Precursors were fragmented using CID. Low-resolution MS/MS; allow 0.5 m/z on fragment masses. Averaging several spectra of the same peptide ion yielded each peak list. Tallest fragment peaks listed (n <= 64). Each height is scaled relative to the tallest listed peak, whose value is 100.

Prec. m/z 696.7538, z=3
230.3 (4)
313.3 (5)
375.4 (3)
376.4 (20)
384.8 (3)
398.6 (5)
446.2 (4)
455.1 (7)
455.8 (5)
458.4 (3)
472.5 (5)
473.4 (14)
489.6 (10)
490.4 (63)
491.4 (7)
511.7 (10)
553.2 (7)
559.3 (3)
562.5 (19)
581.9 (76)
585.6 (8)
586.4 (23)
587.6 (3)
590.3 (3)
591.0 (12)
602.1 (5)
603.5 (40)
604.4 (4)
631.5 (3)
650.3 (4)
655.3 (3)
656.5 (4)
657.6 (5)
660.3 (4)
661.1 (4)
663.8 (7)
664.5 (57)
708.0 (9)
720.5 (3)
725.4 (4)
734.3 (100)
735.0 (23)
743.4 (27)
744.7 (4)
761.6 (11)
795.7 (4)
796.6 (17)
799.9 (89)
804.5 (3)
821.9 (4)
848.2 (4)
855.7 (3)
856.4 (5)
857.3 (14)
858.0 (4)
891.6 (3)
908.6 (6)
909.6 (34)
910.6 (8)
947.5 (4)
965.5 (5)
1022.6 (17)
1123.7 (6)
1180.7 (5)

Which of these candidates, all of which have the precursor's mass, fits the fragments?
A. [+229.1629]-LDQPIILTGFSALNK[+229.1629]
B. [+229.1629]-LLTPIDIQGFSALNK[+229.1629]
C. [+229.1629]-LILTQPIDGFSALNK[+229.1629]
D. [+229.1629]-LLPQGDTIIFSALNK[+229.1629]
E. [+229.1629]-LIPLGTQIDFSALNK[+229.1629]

Selected: A, [+229.1629]-LDQPIILTGFSALNK[+229.1629]. b and y ions matched to peaks: 15 for A, 10 for B, 9 for C, 9 for D and 8 for E.

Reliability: very strong, 99%
Peak annotations: 734.3 b12-H2O^2, 799.9 b13^2, 490.4 y2, 664.5 b10^2, 603.5 y3, 909.6 b6, 586.4 b3, 376.4 y1, 562.5 b8^2, 796.6 b5, 1022.6 b7, 857.3 b14^2, 473.4 y2-NH3, 761.6 y5, 511.7 b7^2, 708.0 b11^2, 910.6 b6 13C, 491.4 y2 13C, 908.6 y6, 656.5 y4-H2O, 604.4 y3 13C, 458.4 b2